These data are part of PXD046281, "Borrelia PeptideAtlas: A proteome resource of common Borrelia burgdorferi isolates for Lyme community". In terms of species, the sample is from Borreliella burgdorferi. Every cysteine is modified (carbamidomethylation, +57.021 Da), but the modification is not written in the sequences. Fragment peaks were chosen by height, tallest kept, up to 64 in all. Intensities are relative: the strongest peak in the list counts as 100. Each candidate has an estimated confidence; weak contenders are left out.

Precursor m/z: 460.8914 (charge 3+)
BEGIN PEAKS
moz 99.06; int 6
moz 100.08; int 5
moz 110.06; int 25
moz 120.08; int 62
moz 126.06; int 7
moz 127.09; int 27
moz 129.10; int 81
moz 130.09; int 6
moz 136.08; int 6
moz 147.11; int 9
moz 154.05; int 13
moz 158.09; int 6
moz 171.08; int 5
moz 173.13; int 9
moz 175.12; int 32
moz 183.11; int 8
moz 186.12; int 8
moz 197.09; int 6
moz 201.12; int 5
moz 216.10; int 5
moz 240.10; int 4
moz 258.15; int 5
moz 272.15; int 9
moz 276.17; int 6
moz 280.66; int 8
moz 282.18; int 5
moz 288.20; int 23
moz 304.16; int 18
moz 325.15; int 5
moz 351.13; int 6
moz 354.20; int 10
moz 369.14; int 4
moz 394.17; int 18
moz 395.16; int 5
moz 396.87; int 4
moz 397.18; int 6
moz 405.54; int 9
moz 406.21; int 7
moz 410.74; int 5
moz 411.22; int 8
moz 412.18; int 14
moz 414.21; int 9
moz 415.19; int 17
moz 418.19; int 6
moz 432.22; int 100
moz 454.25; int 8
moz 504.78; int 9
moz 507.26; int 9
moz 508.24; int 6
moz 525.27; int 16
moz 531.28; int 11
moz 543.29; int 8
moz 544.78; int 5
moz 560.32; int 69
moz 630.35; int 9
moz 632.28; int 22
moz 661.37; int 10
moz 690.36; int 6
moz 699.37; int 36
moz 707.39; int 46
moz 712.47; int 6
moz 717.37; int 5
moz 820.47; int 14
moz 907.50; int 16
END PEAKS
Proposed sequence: no reliable match
Measured neutral mass: 1379.652 Da